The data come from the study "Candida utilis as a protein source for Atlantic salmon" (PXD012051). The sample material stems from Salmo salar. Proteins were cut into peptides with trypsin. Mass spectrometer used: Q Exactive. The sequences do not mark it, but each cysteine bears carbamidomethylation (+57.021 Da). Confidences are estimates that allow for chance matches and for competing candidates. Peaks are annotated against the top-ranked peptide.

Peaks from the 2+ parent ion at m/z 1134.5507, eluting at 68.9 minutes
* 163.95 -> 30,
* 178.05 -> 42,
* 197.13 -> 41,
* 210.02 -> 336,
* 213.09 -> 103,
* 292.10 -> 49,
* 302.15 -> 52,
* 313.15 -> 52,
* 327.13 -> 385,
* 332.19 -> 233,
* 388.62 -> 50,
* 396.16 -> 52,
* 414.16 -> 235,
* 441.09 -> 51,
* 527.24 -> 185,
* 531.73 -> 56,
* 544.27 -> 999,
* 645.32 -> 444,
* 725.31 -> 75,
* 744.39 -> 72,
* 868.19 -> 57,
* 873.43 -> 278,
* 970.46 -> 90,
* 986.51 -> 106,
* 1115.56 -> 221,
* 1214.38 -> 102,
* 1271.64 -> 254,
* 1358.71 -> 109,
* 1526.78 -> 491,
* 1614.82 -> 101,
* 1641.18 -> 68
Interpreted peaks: 332.19 [y(3) +NAK], 544.27 [y(5) +PD], 645.32 [y(6) +T], 744.39 [y(7) +V], 873.43 [y(8) +E], 986.51 [y(9) +I], 1115.56 [y(10) +E], 1271.64 [y(12) +GV], 1526.78 [y(15) +PAS], 970.46 [y(19)++], 527.24 [y(5)-NH3], 197.13 [b(2)-H2O], 725.31 [b(7)-NH3], 213.09 [internal PD], 313.15 [internal TNP], 327.13 [internal NPD], 414.16 [internal PDNS]
Peptide matches:
* ITNPDNSPASGVEIEVTPDNAK - almost certain, 99%
Modified residues: none
Calculated mass: 2267.0917 Da
Explained intensity: 79%
Bonds covered: 10 of 21
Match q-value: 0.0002
Order taken from the database: I1-N3, P4-S7, P8-S10, G11-V12, P18-D19, N20-K22